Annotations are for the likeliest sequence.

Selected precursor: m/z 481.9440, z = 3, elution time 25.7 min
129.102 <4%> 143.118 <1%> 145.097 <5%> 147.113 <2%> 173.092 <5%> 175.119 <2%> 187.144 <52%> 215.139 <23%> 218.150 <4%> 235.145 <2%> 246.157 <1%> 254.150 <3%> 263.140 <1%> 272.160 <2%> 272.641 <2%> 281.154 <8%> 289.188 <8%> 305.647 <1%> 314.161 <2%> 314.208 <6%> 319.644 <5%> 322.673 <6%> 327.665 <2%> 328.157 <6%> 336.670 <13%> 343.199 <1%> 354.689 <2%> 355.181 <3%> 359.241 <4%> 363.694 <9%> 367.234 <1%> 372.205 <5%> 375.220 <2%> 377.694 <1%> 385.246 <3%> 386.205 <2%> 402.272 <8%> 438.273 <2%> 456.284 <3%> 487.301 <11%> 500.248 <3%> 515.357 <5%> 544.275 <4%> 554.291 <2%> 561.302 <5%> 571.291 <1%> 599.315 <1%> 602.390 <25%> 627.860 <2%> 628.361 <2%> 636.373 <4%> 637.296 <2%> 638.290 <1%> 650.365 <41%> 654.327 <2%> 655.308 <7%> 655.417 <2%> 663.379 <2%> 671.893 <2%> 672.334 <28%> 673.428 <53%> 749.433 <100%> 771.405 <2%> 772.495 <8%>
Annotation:
| m/z | ion |
|---|---|
| 129.10 | y1-H2O |
| 145.10 | y3++ |
| 147.11 | y1 |
| 173.09 | b2 |
| 218.15 | y2 |
| 272.16 | y3-NH3 |
| 272.64 | b5++ |
| 289.19 | y3 |
| 314.21 | internal SLL |
| 327.67 | b6-H2O++ |
| 328.16 | b6-NH3++ |
| 336.67 | b6++ |
| 377.69 | b7-NH3++ |
| 385.25 | y4-NH3 |
| 386.21 | b7++ |
| 402.27 | y4 |
| 500.25 | internal KENQ |
| 515.36 | y5 |
| 544.28 | b5 |
| 602.39 | y6 |
| 627.86 | y12-NH3++ |
| 628.36 | y12-NH3++ 13C |
| 636.37 | y12++ |
| 654.33 | b6-H2O |
| 655.31 | b6-NH3 |
| 655.42 | y7-H2O |
| 663.38 | y13-NH3++ |
| 671.89 | y13++ |
| 672.33 | b6 |
| 673.43 | y7 |
| 771.41 | b7 |
| 772.50 | y8 |
Best match: TAKENQVASLLAAK, 0.99
PTMs: none
Source protein: Protein-export membrane protein SecF (secF, A0A0D8FY72)
Position in protein: 137-150
Protein's organism: Ferrimicrobium acidiphilum
Order taken from the database: K3-N5

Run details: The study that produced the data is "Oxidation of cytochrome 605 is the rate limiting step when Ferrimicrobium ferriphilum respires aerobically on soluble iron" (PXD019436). Taxon: Ferrimicrobium acidiphilum DSM 19497. Recorded for this sample: run type: fraction series; strain: DSM 19497; material: cells; fraction: basic reverse phase fraction 09. Proteolysis was carried out with trypsin. MS instrument: Orbitrap Fusion | fragmentation: HCD.